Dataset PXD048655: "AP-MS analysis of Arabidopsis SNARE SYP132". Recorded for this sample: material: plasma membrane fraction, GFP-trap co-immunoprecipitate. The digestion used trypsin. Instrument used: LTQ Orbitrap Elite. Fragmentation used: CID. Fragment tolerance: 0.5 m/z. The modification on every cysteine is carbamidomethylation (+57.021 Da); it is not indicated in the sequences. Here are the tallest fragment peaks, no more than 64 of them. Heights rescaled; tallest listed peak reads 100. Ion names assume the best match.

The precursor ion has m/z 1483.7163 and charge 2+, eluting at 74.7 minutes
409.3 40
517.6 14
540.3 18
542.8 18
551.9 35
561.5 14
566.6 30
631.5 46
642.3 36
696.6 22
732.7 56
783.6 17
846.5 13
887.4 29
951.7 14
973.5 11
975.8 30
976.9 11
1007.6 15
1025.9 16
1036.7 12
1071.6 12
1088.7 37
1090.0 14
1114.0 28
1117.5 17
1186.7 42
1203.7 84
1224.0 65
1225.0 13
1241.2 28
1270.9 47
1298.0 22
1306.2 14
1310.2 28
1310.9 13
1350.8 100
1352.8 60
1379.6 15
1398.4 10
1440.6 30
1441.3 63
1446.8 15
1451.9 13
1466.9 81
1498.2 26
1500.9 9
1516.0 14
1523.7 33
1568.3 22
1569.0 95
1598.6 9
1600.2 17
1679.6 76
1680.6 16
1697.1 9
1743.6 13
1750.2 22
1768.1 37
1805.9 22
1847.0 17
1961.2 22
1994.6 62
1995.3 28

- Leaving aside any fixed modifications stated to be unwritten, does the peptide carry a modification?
  No, nothing to report.

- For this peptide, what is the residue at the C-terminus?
  K, that is, lysine.

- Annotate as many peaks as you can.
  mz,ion
517.6,y4
631.5,y5
732.7,y6
846.5,y7
975.8,y8
1088.7,y9
1203.7,y10
1350.8,y11
1569.0,y13
1697.1,y14
1768.1,y15
1241.2,y21^2
1270.9,b12
1071.6,y9-17
1451.9,b14-18
976.9,y8+i

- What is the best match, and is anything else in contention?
  GVELSELDEQVAQAFFDLENTNQELK [99%]